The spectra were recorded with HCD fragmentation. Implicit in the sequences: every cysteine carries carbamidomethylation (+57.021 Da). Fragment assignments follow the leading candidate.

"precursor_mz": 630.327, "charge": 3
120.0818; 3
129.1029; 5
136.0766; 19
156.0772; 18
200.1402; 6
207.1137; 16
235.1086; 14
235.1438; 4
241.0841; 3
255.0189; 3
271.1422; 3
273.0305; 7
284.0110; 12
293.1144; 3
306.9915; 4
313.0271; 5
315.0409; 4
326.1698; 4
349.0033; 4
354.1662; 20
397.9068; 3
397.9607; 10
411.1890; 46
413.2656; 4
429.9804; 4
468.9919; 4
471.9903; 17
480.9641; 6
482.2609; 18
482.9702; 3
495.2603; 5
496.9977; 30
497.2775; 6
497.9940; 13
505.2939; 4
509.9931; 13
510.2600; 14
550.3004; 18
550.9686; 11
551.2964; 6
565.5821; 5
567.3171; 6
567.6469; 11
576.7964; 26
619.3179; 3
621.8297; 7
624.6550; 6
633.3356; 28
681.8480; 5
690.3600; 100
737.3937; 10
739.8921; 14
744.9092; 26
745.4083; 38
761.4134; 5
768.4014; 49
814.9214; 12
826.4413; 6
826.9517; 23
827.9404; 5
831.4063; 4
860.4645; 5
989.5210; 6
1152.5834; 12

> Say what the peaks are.
y1 +H = 156.0772, y4 +HLV = 505.2939, y5 +Q = 633.3356, y6 +Q = 761.4134, y7 +V = 860.4645, y8 +E = 989.5210, y8++ = 495.2603, y9 +Y = 1152.5834, y9++ = 576.7964, y11++ +NL = 690.3600, y12++ +V = 739.8921, y13++ +G = 768.4014, y14+++ +L = 550.3004, b2 +(-17.03)-QE = 241.0841, b3 +L = 354.1662, b4 +G = 411.1890, b5 +V = 510.2600, b7 +NL = 737.3937, y11-NH3++ = 681.8480, a3 = 326.1698, a5 = 482.2609, p-NH3+++ = 624.6550, internal-GVN = 271.1422, internal-YE = 293.1144, Imm-Y = 136.0766

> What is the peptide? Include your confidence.
(-17.03)-QELGVNLYEVQQHLVH
Conf.: secure, 99%